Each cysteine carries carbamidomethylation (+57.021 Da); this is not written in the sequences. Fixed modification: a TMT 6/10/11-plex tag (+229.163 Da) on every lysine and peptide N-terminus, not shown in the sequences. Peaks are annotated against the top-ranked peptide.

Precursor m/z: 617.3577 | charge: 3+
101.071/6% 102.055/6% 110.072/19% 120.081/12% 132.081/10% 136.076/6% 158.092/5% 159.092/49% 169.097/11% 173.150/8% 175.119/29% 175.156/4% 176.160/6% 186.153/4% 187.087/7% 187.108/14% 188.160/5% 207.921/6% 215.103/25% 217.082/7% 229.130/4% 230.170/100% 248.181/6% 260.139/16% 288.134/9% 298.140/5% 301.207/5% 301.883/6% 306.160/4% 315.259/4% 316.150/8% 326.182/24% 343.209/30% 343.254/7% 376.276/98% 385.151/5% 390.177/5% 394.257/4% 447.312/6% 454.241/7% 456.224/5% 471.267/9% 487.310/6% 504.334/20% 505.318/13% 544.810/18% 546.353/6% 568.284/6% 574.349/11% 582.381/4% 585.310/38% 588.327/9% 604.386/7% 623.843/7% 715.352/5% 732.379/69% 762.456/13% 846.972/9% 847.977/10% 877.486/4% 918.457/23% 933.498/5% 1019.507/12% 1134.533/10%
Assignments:
376.276 → y(1)
505.318 → y(2)
604.386 → y(3)
762.456 → y(5)
877.486 → y(6)
301.207 → b(1)
394.257 → b(3)^2
544.810 → b(5)^2
588.327 → b(6)^2
623.843 → b(7)^2
487.310 → y(2)-18
102.055 → immonium E
159.092 → immonium W
230.170 → intact tag
Proposed peptides:
1. AKEWDSAVEK (0.99)
Molecular formula: C75[13C]12H139N16[15N]3O24 | Error: -2.2 ppm | Intensity explained: 37% | Bond coverage: 8 of 9 | Organism: Mus musculus | Observed mass: 1849.051 Da | Residues whose order the peaks leave open: K2-E3

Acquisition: The material is from Mus musculus. The sample: material: heart; mixed conditions: sexes and strains or genotypes in one TMT set; fraction: 3. The sample was digested using trypsin. Instrument = Q Exactive HF; fragmentation = HCD.